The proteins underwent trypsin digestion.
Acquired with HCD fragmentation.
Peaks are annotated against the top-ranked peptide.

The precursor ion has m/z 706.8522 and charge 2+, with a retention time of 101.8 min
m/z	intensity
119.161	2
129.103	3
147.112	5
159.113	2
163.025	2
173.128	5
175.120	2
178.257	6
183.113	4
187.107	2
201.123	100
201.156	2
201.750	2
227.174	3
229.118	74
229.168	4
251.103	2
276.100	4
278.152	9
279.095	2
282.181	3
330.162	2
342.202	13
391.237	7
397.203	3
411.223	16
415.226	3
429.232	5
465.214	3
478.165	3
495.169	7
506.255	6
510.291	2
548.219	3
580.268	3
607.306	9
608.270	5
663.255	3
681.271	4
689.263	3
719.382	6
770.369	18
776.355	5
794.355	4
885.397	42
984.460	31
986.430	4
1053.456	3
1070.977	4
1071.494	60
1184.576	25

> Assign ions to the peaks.
- y1 +K, 147.112
- y2 +M, 278.152
- y3 +I, 391.237
- y4 +D, 506.255
- y5 +T, 607.306
- y6 +Y, 770.369
- y7 +D, 885.397
- y8 +V, 984.460
- y9 +S, 1071.494
- y10 +L, 1184.576
- b2 +DI, 229.118
- b3 +L, 342.202
- b4 +S, 429.232
- y1-H2O, 129.103
- b4-H2O, 411.223
- b5-H2O, 510.291
- a2, 201.123
- SV-CO internal, 159.113
- SV internal, 187.107
- IL internal, 227.174
- DY-CO internal, 251.103
- DY internal, 279.095
- TDI internal, 330.162
- DYTD internal, 495.169

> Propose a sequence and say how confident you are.
DILSVDYTDIMK
Reliability: near certain

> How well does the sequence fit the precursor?
The computed m/z is 706.8525; the error is therefore -0.4 ppm.